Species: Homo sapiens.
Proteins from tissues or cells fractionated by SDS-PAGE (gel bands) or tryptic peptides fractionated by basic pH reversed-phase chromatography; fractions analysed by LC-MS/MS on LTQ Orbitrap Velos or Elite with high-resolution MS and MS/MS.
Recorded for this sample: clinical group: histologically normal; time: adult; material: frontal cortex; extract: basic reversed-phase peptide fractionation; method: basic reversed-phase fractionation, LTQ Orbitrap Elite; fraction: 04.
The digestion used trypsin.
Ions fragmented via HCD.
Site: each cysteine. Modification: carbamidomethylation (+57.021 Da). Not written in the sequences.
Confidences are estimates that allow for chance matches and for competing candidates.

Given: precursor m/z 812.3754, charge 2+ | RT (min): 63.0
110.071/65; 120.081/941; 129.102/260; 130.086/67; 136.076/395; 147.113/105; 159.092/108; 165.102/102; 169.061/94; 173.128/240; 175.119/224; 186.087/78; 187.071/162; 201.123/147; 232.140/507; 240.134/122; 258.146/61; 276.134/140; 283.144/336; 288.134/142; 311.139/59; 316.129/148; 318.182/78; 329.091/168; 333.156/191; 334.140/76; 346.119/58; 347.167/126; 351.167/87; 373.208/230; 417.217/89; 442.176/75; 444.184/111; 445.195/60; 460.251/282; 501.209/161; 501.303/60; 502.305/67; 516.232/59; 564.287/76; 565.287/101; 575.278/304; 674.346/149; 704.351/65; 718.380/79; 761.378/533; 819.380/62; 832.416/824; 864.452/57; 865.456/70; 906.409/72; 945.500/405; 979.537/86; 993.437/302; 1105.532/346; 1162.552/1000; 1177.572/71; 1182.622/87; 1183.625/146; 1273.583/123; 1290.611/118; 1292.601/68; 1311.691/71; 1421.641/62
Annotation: y1 = 175.119, y2 = 232.140, y3 = 347.167, y4 = 460.251, y5 = 575.278, y6 = 674.346, y7 = 761.378, y8 = 832.416, y9 = 945.500, y10 = 1105.532, y11 = 1162.552, y12 = 1290.611, b2 = 187.071, b3 = 334.140, y12-17 = 1273.583, b2-18 = 169.061, b3-18 = 316.129, b4-18 = 444.184, b5-18 = 501.209, int(QG) = 186.087, int(ASV-18) = 240.134, int(ASV) = 258.146, int(FQ) = 276.134, int(GFQ) = 333.156, int(QGC) = 346.119, F immonium = 120.081
ID: EGFQGCLASVDLN[Deamidated]GR (near certain, 99%)
PTMs: deamidation on N13
Molecular formula: C67H106N20O25S
Calculated mass: 1622.7359 Da
Intensity explained: 62%
Bond coverage: 13 of 14
Protein: Neurexin-1 (NRXN1, Q9ULB1)
Taxon: Homo sapiens
Measured neutral mass: 1622.736 Da
Residues the ladder does not order: E1-G2